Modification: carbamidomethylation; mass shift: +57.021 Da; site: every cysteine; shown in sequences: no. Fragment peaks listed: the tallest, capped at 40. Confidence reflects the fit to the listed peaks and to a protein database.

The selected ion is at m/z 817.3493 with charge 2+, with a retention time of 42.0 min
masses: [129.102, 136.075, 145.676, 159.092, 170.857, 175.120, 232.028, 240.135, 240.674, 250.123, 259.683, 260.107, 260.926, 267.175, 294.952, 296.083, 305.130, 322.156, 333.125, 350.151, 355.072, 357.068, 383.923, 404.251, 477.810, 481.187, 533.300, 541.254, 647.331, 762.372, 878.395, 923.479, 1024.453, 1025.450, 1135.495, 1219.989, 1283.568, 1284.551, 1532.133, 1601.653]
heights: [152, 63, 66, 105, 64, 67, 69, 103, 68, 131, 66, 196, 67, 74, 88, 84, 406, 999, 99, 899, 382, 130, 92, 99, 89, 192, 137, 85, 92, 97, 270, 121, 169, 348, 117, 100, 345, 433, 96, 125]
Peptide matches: {"WYMQFDDDEKQ[Deamidated]K": 0.65, "WYMQ[Deamidated]FDDDEKQK": 0.20, "another sequence or form": 0.15}
These differ only in where the modification sits.
Source protein: AP-2 complex subunit sigma (AP2S1, P53680)
Position in protein: 19-30
Precursor neutral mass: 1632.684 Da
Marked peaks for the first candidate: y3 +KQ[Deamidated]K 404.25; y4 +E 533.30; y8 1025.45; y10 +MQ 1284.55; b2 +WY 350.15; b3 +M 481.19; y1-H2O 129.10; y9-H2O 1135.50; a2 322.16; MQ internal 260.11; Y immonium 136.08; W immonium 159.09

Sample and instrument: Sample species: Homo sapiens. Enzymatic digestion was performed using trypsin. The fragmentation method was HCD.